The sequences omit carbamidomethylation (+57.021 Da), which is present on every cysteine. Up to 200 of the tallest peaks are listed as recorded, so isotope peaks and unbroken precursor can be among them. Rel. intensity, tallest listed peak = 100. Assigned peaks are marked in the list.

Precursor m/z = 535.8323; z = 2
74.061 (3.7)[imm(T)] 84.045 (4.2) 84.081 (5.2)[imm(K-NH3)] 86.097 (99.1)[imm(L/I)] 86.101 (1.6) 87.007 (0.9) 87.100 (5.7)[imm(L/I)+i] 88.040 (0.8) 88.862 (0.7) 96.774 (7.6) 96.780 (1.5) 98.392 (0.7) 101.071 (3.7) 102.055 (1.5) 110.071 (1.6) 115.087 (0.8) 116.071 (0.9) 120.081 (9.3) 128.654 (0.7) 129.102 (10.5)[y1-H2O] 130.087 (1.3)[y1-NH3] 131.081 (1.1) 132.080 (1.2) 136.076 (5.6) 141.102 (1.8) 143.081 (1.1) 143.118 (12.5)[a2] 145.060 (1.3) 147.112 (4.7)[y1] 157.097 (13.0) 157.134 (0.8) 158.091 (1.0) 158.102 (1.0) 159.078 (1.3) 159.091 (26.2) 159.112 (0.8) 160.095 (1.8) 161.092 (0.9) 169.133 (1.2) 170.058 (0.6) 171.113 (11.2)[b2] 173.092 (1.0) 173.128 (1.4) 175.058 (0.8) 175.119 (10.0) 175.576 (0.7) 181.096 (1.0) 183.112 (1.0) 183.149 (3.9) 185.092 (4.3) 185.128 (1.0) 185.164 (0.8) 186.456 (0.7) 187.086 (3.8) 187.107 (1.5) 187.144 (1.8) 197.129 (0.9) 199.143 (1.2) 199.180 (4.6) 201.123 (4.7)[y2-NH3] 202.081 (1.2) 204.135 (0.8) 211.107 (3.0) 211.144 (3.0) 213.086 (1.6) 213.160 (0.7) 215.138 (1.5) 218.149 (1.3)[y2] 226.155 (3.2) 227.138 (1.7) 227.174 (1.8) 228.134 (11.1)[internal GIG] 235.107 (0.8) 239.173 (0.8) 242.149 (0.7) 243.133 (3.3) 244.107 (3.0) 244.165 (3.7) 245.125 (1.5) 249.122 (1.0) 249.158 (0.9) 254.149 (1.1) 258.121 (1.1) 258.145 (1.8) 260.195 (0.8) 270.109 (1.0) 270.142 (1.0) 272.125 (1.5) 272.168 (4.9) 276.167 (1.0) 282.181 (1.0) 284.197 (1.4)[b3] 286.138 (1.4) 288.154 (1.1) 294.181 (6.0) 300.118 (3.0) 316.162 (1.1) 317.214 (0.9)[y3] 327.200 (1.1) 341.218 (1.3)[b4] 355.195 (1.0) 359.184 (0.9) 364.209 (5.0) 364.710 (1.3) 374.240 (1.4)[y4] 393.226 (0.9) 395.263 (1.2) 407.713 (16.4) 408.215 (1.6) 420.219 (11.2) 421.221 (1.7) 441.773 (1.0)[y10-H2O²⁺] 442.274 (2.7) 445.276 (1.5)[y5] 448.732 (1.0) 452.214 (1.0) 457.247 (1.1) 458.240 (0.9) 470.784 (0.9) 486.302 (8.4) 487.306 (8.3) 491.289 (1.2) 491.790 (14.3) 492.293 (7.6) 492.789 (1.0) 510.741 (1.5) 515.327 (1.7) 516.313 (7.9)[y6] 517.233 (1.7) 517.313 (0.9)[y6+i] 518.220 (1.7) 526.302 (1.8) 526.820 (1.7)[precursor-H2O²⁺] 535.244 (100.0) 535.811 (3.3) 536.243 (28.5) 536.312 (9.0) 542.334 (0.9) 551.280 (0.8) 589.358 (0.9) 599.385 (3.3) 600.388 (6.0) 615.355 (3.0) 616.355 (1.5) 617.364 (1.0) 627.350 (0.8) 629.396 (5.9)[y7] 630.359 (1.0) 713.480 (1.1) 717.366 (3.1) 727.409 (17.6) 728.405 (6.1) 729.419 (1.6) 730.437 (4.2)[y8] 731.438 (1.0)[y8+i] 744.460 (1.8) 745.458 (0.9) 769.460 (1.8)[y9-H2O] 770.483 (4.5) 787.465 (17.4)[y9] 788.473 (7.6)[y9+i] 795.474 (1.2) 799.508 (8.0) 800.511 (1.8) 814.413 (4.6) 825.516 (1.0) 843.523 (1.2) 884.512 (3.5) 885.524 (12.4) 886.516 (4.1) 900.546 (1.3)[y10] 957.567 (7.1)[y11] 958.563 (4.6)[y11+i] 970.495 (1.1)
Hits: {"IGIGTIAAGVAK": "very strong, 99%"}
Elemental formula: C48H87N13O14
Precursor error: +0.5 ppm
Intensity explained: 31%
Backbone bonds with an ion: 11 of 11
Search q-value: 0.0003
Measured neutral mass: 1069.650 Da
Cleavage: one end was not made by the enzyme
Order not shown by the fragments: none

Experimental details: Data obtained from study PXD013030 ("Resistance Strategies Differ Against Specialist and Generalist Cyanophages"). Experimental condition: organism: Synechococcus; treatment: cyanophage infection. The peptides come from proteins digested with trypsin. Mass spectrometer: Q Exactive. Fragmentation method: HCD.